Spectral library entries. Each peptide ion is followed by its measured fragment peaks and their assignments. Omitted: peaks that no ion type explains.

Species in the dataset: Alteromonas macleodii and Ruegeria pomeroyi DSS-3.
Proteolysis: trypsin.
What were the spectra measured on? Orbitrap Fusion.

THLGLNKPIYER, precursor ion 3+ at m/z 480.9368
158.0922/2 [y1-NH3] 171.1126/5 [int LG] 175.1188/21 [y1] 183.1490/17 [int PI-CO] 211.1189/6 [a2] 211.1438/7 [int PI] 221.1031/6 [b2-H2O] 223.1549/4 [int HL-CO]
228.1343/3 [int LN] 239.1136/55 [b2] 243.1452/7 [int NK] 251.1498/6 [int HL] 265.1173/3 [int YE-CO] 284.1966/2 [int LGL] 285.1554/3 [int GLN] 287.1343/2 [y2-NH3]
293.1127/4 [int YE] 304.1612/4 [y2] 308.1715/4 [int HLG] 334.1868/3 [b3-H2O] 339.1830/19 [y5^2] 352.1973/18 [b3] 374.2084/4 [b7-NH3^2] 381.2227/1 [a4]
391.2068/2 [b4-H2O] 398.2401/3 [int LGLN] 403.2335/2 [y6^2] 409.2190/13 [b4] 421.2565/3 [int HLGL] 447.2540/2 [y11^3] 447.5884/2 [y11^3 M+1] 450.1974/6 [y3-NH3]
460.2570/2 [y7^2] 467.2248/31 [y3] 475.2619/2 [precursor-NH3^3] 494.3081/5 [a5] 504.2936/2 [b5-H2O] 522.3049/7 [b5] 536.7933/3 [y9-NH3^2] 545.3058/7 [y9^2]
580.3084/23 [y4] 593.3356/5 [y10-NH3^2] 601.8474/8 [y10^2] 608.3510/1 [a6] 636.3456/5 [b6] 660.3320/5 [y5-NH3] 677.3602/100 [y5] 764.4397/2 [b7]
805.4542/6 [y6] 902.4703/2 [y7-NH3] 919.4987/5 [y7] 1089.6045/1 [y9]
Match probability: 99%